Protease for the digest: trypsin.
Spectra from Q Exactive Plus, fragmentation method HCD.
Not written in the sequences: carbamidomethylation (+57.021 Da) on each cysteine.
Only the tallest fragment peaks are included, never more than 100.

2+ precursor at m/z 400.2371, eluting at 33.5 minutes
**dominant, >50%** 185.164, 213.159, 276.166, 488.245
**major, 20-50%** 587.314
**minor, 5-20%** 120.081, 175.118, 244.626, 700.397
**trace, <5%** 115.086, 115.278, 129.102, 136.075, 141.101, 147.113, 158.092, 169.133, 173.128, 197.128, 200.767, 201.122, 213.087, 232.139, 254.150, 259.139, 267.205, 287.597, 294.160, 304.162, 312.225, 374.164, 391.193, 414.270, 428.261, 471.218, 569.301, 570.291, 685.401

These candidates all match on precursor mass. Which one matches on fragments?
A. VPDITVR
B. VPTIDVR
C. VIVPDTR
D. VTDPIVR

Candidate C.

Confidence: 99%
Peak labels: 158.09 y1-NH3 | 169.13 int(VP-CO) | 175.12 y1 | 185.16 a2 | 197.13 int(VP) | 213.09 int(PD) | 213.16 b2 | 244.63 y4++ | 259.14 y2-NH3 | 276.17 y2 | 294.16 y5++ | 312.23 b3 | 374.16 y3-NH3 | 391.19 y3 | 471.22 y4-NH3 | 488.25 y4 | 569.30 y5-H2O | 570.29 y5-NH3 | 587.31 y5 | 700.40 y6